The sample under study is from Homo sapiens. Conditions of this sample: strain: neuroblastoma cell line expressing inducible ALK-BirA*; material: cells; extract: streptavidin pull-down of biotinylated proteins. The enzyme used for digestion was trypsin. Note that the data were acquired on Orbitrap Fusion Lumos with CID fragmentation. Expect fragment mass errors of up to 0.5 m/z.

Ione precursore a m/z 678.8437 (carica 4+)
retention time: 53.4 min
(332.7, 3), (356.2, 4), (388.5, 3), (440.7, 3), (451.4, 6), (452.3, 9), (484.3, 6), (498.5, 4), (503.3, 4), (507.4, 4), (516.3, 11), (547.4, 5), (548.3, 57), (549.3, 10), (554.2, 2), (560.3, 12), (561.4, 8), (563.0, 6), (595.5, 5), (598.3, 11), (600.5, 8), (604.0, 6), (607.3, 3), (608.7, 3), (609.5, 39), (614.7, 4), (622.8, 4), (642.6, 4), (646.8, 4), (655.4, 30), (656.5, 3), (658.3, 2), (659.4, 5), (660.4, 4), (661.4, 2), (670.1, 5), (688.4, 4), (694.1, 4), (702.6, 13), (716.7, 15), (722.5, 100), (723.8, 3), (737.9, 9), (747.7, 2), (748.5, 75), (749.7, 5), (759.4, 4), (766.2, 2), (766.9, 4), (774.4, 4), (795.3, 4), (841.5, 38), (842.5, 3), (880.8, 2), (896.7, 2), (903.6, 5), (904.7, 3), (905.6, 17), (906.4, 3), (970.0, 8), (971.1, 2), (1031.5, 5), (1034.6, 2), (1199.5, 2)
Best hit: DK[+304.2071]PEEQWWNAEDSEGK[+304.2071]R
Estimated confidence: very high
Mods: a TMTpro tag on K2 and a TMTpro tag on K16
Monoisotopic mass: 2711.3437 Da
Precursor mass error: +0.8 ppm
Intensity explained: 69%
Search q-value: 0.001
Taxon: Homo sapiens
Measured neutral mass: 2711.346 Da
Ions assigned: 452.3: b5++; 516.3: b6++; 548.3: b2; 549.3: b2 M+1; 598.3: y8++; 609.5: b7++; 655.4: y9++; 702.6: b8++; 722.5: y15+++; 748.5: y10++; 759.4: b9++; 774.4: b4; 841.5: y11++; 903.6: b5; 904.7: b5 M+1; 905.6: y12++; 970.0: y13++; 1031.5: b6; 1034.6: y14++